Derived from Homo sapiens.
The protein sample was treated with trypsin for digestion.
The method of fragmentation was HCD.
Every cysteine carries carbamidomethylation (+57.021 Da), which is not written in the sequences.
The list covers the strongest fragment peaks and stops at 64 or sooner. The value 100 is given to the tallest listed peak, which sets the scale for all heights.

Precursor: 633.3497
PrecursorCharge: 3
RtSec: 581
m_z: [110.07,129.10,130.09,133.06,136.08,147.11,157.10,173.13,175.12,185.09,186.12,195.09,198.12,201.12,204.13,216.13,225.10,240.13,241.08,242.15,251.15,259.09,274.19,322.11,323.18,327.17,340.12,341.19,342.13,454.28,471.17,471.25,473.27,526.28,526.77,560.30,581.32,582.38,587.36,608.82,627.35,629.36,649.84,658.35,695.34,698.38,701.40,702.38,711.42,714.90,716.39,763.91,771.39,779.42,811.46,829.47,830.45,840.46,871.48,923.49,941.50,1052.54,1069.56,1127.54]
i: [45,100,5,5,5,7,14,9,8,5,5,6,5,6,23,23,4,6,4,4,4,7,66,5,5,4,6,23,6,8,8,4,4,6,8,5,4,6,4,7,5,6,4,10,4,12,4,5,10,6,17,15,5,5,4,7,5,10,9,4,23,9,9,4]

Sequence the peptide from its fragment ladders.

In neutral form, the 3+ precursor at m/z 633.3497 has a mass of 1897.027 Da.

y-ion series, C-terminus onward, starting at 19.018 (water plus a proton):
y1 147.11: +128.09 = K
y2 204.13: +57.02 = G
y3 341.19: +137.06 = H
y4 454.28: +113.09 = L/I
y5 582.38: +128.10 = K
y6 711.42: +129.04 = E
y7 840.46: +129.04 = E
y8 941.50: +101.04 = T
y9 1069.56: +128.06 = Q
How far from the last y ion to MH+? 828.47 = residues left unassigned

The b series is read from the N-terminus and starts from a proton (1.007):
b? 157.10: +156.09 = maybe R, or G + V; order not shown
b? 629.36: +472.26 = residues left unassigned
b? 716.39: +87.03 = S
b? 829.47: +113.08 = L/I

Result: [gap 156.09][gap 472.26]SLQTEEKLHGK, incomplete where a mass is shown. L = Leu or Ile.

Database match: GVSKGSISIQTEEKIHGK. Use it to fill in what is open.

Gap 156.09 -> GV (156.090)
Gap 472.26 -> SKGSI (472.265)
Total: 1897.027 Da calculated, 1897.027 Da from the precursor.

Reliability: 99%
Annotation:
147.11  y(1)
204.13  y(2)
341.19  y(3)
454.28  y(4)
582.38  y(5)
711.42  y(6)
840.46  y(7)
941.50  y(8)
471.25  y(8)^2+
1069.56  y(9)
763.91  y(14)^2+
871.48  y(16)^2+
581.32  y(16)^3+
157.10  b(2)
629.36  b(7)
716.39  b(8)
829.47  b(9)
779.42  b(15)^2+
130.09  y(1)-NH3
186.12  y(2)-H2O
323.18  y(3)-H2O
923.49  y(8)-H2O
1052.54  y(9)-NH3
526.28  y(9)-H2O^2+
526.77  y(9)-NH3^2+
698.38  b(8)-H2O
811.46  b(9)-H2O
129.10  a(2)
216.13  a(3)
627.35  precursor-H2O^3+
173.13  int. SI-CO
195.09  int. HG
201.12  int. SI
241.08  int. EE-H2O
242.15  int. IQ
251.15  int. IH
259.09  int. EE
110.07  H immonium